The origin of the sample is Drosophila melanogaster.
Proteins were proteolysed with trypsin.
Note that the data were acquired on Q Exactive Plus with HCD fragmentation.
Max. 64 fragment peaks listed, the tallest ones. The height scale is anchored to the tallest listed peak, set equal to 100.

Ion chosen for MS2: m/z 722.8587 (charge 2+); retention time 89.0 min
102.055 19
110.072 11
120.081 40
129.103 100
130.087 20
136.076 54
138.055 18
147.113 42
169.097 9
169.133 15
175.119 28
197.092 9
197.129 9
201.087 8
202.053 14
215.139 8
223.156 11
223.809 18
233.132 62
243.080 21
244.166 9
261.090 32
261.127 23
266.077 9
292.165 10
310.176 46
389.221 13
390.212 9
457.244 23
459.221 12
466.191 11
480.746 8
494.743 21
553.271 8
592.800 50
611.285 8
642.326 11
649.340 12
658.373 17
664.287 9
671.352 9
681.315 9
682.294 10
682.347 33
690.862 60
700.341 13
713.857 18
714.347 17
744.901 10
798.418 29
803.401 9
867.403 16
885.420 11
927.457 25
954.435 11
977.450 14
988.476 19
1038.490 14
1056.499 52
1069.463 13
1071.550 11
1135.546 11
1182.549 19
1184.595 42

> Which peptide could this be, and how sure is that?
1. M(ox)LKEEGVNAFYK (almost certain)

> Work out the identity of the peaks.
{"102.055": "immonium E", "120.081": "immonium F", "129.103": "y1-H2O", "130.087": "y1-NH3", "136.076": "immonium Y", "147.113": "y1", "197.129": "b2-CH4SO", "233.132": "a2", "261.127": "b2", "292.165": "y2-H2O", "310.176": "y2", "389.221": "b3", "457.244": "y3", "459.221": "b8++", "494.743": "b9++", "592.800": "y10++", "642.326": "y5", "649.340": "y11++", "690.862": "prec-CH4SO++", "713.857": "prec-H2O++", "714.347": "prec-NH3++", "798.418": "y7", "803.401": "b7", "927.457": "y8", "988.476": "b9", "1038.490": "y9-H2O", "1056.499": "y9", "1071.550": "b10-CH4SO", "1135.546": "b10", "1184.595": "y10"}

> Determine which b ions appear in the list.
b2, b3, b7, b8, b9 and b10.